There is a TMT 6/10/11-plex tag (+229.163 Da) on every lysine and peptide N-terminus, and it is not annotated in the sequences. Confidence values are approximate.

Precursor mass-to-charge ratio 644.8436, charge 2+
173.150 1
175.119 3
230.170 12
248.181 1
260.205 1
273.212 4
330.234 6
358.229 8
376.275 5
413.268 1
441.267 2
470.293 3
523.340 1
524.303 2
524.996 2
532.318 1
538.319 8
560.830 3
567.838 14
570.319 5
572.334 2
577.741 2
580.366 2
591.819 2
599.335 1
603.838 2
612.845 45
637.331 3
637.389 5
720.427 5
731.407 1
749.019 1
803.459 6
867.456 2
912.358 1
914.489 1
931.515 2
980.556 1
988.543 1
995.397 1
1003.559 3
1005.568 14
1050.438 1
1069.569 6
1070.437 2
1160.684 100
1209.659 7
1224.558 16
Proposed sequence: QM[Oxidation]M[Oxidation]GGFK
P(correct): 90%
Also possible: nothing close
Calculated monoisotopic mass: 1287.6721 Da
Intensity explained: 29%
Protein's organism: Canis lupus
Fragment assignments: whole tag (230.17); a1 (330.23); b1 (358.23); y1 (376.28); b2-CH4SO (441.27); y2 (523.34); y3 (580.37); prec-CH4SO^2+ (612.85); y4 (637.39); y5-CH4SO (720.43); y6-CH4SO (867.46)

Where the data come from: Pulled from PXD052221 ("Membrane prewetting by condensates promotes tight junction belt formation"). Organism(s): Canis lupus familiaris. Conditions of this sample: strain: MDCK-II. The proteins had been digested by trypsin. Instrument = Orbitrap Fusion Lumos.